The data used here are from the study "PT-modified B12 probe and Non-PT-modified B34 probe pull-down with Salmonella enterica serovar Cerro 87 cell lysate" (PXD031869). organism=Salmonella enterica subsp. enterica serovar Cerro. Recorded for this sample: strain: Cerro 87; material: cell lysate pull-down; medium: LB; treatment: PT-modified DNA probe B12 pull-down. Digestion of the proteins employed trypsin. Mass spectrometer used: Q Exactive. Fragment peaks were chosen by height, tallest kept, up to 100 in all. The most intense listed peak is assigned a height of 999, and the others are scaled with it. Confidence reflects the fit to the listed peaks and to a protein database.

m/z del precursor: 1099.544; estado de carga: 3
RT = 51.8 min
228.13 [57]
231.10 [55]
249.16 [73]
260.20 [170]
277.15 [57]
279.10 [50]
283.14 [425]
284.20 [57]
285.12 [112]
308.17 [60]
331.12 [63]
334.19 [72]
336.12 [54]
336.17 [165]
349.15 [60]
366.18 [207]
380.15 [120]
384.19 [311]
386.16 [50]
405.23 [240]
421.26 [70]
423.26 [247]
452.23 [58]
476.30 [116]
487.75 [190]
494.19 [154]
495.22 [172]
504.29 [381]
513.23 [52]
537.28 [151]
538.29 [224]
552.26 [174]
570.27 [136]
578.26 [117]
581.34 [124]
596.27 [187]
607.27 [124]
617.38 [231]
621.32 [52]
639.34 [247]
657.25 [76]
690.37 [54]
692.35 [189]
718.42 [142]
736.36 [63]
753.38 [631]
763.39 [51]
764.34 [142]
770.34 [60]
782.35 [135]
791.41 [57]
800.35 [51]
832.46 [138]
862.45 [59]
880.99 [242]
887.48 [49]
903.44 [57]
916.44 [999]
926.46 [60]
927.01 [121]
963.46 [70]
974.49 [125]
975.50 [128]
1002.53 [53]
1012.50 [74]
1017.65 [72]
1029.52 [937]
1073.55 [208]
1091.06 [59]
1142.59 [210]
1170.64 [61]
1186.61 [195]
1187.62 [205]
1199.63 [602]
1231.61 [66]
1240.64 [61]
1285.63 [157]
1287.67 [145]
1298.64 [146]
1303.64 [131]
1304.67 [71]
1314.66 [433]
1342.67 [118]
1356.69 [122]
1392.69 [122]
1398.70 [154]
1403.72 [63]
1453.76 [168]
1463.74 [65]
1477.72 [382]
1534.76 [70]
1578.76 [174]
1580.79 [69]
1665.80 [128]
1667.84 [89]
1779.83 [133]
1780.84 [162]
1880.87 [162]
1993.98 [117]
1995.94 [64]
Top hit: ETPNATWPVHAVITNSTYDGLLYNTDYIK (secure)
Modified residues: none | Theoretical neutral mass: 3295.6037 Da | Matched intensity: 65% | Bonds covered: 19 of 28 | Neutral mass: 3295.610 Da | Order not fixed by the main ion series: E1-T2, P3-A5, T6-W7, P8-V12, I28-K29
Interpreted peaks: 260.20 is y2 | 423.26 is y3 | 538.29 is y4 | 639.34 is y5 | 753.38 is y6 | 916.44 is y7 | 1029.52 is y8 | 1142.59 is y9 | 1199.63 is y10 | 1314.66 is y11 | 1477.72 is y12 | 1578.76 is y13 | 1665.80 is y14 | 1779.83 is y15 | 1880.87 is y16 | 1993.98 is y17 | 1392.69 is y24++ | 231.10 is b2 | 513.23 is b5 | 800.35 is b7 | 1303.64 is b12 | 621.32 is y5-H2O | 736.36 is y6-NH3 | 1012.50 is y8-NH3 | 1073.55 is y19-H2O++ | 1240.64 is y22-NH3++ | 495.22 is b5-H2O | 596.27 is b6-H2O | 782.35 is b7-H2O | 1285.63 is b12-H2O | 1398.70 is b13-H2O | 249.16 is int. LY-CO | 277.15 is int. LY | 279.10 is int. YD | 283.14 is int. PNA | 284.20 is int. AVI | 308.17 is int. VHA | 331.12 is int. NTD | 334.19 is int. PVH | 336.12 is int. YDG | 380.15 is int. TYD | 384.19 is int. TPNA | 405.23 is int. PVHA | 421.26 is int. HAVI | 494.19 is int. YNTD | 504.29 is int. PVHAV | 570.27 is int. PNATW | 617.38 is int. PVHAVI | 1780.84 is y15 iso1